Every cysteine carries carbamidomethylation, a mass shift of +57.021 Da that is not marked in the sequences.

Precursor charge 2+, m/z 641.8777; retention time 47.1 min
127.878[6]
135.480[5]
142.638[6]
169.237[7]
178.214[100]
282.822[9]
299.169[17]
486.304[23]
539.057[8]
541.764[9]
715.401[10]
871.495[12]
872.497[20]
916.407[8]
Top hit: NALLGVTGAPK(gg)K
Assignment confidence: 85%
Next best: NALLGVTGAPKK(gg), 5%
Theoretical neutral mass: 1281.7405 Da; Share of listed intensity explained: 26%; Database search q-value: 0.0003; Protein's organism: Homo sapiens; Observed mass: 1281.741 Da
Explained peaks for the leading candidate: 486.304 [y3]; 715.401 [y6]; 871.495 [y8]; 299.169 [b3]

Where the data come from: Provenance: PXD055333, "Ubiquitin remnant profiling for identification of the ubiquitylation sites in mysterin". The origin of the sample is Homo sapiens. Conditions of this sample: strain: HEK293T; material: cells; genotype: mysterin RING finger mutant (H4014N) overexpression; extract: K-ε-GG ubiquitin remnant peptide enrichment. Digestion of the proteins employed trypsin. MS instrument: Orbitrap Fusion Lumos | fragmentation: HCD.